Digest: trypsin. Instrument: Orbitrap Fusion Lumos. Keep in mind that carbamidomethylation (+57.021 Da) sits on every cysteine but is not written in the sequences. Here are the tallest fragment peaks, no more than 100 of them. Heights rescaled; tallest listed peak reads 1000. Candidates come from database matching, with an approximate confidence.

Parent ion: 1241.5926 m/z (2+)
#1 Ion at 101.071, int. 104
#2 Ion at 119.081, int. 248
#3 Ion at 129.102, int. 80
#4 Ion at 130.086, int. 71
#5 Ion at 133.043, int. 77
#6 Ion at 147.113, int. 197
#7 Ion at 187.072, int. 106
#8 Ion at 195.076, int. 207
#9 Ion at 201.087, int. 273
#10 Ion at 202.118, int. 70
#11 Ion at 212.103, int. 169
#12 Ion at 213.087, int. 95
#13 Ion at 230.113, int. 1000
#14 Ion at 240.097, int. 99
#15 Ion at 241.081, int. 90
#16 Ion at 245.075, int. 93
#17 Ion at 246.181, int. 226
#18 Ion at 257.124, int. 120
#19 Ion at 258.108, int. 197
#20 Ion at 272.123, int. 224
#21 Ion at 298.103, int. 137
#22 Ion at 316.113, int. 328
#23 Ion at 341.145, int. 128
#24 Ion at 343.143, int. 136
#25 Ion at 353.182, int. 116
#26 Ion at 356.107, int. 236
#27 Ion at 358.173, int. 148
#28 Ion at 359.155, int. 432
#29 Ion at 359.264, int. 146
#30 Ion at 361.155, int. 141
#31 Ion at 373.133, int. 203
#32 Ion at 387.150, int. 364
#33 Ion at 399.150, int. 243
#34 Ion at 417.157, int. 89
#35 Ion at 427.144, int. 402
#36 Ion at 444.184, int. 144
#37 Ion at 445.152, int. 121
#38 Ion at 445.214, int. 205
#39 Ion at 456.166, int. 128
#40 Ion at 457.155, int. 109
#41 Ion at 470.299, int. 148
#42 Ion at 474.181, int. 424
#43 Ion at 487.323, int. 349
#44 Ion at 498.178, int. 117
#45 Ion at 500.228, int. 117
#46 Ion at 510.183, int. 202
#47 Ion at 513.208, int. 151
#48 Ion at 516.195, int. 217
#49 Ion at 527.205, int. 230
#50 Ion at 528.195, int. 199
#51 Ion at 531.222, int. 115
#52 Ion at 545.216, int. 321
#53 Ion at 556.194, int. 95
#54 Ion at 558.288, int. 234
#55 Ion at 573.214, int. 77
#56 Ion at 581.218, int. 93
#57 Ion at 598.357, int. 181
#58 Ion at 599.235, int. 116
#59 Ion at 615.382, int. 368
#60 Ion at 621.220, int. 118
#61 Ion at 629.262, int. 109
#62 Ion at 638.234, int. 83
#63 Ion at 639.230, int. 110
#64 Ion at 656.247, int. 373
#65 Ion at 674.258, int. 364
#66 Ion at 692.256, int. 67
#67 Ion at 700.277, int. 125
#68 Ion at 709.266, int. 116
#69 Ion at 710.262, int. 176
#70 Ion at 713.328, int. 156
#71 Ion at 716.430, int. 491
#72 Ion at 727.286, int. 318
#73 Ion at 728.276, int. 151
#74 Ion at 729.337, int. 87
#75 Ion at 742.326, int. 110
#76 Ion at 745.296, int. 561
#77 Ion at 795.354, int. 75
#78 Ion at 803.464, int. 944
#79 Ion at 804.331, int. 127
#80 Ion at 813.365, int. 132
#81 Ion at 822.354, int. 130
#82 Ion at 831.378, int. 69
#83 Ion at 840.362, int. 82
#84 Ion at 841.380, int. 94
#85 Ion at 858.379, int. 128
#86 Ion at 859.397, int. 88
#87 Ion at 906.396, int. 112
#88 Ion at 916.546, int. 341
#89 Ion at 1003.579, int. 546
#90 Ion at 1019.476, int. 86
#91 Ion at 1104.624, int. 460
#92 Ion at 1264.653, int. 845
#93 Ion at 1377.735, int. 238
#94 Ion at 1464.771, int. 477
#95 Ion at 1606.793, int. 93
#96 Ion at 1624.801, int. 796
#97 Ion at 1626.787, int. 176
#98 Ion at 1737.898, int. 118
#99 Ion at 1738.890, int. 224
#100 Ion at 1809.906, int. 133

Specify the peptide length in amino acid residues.
Its length is 22 residues.

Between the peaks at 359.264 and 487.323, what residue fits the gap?
The gap equals 128.059 and corresponds to glutamine (Q), which has a residue mass of 128.059.

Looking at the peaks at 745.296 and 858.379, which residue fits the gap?
The gap comes to 113.083. The residue that fits is leucine or isoleucine (L/I), residue mass 113.084.

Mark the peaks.
101.07 Imm-Q; 129.10 y(1)-H2O; 130.09 y(1)-NH3; 133.04 Imm-C(cam); 147.11 y(1); 187.07 int. DA; 201.09 int. AE; 202.12 a(2); 212.10 b(2)-H2O; 213.09 b(2)-NH3; 230.11 b(2); 240.10 int. QE-H2O; 245.08 int. ED; 246.18 y(2); 257.12 int. QQ; 258.11 int. QE; 272.12 int. AEA; 298.10 int. EDA-H2O; 316.11 int. EDA; 341.15 b(3)-H2O; 343.14 int. ICS-H2O; 358.17 int. TQQ; 359.16 b(3); 359.26 y(3); 361.16 int. ICS; 373.13 int. QED; 387.15 int. DAEA; 445.15 int. EDAE; 456.17 b(4)-H2O; 457.16 b(4)-NH3; 470.30 y(4)-NH3; 474.18 b(4); 487.32 y(4); 527.21 b(5)-H2O; 528.20 b(5)-NH3; 545.22 b(5); 598.36 y(5)-NH3; 615.38 y(5); 656.25 b(6)-H2O; 674.26 b(6); 716.43 y(6); 727.29 b(7)-H2O; 728.28 b(7)-NH3; 745.30 b(7); 803.46 y(7); 840.36 b(8)-H2O; 858.38 b(8); 916.55 y(8); 1003.58 y(9); 1104.62 y(10); 1264.65 y(11); 1377.74 y(12); 1464.77 y(13); 1606.79 y(14)-H2O; 1624.80 y(14); 1737.90 y(15); 1738.89 y(15) isotope

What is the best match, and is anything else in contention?
TQEDAEAICSLCTSLSTQQIVK
Certainty: almost certain, 99%